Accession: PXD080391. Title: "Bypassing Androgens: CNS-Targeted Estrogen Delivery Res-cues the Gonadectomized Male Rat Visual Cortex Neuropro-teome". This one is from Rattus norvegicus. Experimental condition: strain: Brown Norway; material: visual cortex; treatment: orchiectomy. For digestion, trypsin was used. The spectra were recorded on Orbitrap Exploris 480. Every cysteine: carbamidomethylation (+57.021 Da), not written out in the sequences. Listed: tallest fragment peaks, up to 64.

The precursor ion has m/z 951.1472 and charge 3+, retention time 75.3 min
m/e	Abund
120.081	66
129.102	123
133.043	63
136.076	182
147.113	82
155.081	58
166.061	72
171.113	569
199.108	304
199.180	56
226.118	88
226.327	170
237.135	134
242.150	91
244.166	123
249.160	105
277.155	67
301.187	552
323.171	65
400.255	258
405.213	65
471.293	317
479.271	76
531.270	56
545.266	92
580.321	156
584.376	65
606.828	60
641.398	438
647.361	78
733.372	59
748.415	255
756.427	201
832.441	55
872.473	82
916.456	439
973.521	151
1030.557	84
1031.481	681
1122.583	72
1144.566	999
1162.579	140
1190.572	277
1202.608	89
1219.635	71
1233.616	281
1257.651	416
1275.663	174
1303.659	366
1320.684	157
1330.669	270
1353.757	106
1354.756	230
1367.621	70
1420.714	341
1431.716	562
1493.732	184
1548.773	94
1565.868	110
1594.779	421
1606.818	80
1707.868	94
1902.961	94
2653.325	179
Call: TPPQRPAPQGCLQYILDCN(deam)GIAVGPK [0.99]
Matched intensity: 78% | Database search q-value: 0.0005 | Protein's organism: Rattus norvegicus | Measured neutral mass: 2850.420 Da | Order taken from the database: T1-P2, P3-R5, P6-A7, P8-Q9, G10-C11
Labelled peaks: 1144.566: y11 | 1031.481: y10 | 171.113: a2 | 1431.716: b13 | 301.187: y3 | 916.456: y9 | 641.398: y7 | 1594.779: b14 | 1257.651: y12 | 1303.659: b12 | 1420.714: y13 | 471.293: y5 | 199.108: b2 | 1190.572: b11 | 400.255: y4 | 748.415: b7 | 756.427: y8 | 136.076: imm. Y | 2653.325: y24 | 1275.663: a12 | 580.321: b5 | 973.521: b9 | 1162.579: a11 | 129.102: y1-H2O | 244.166: y2 | 249.160: internal YI-CO | 1548.773: y14 | 1707.868: b15 | 242.150: internal LQ | 226.118: internal PQ | 147.113: y1 | 647.361: internal PPQRPA | 479.271: internal PPQR | 277.155: internal YI | 323.171: internal PPQ | 405.213: internal LQY | 584.376: y6 | 133.043: imm. C(cam) | 155.081: internal GP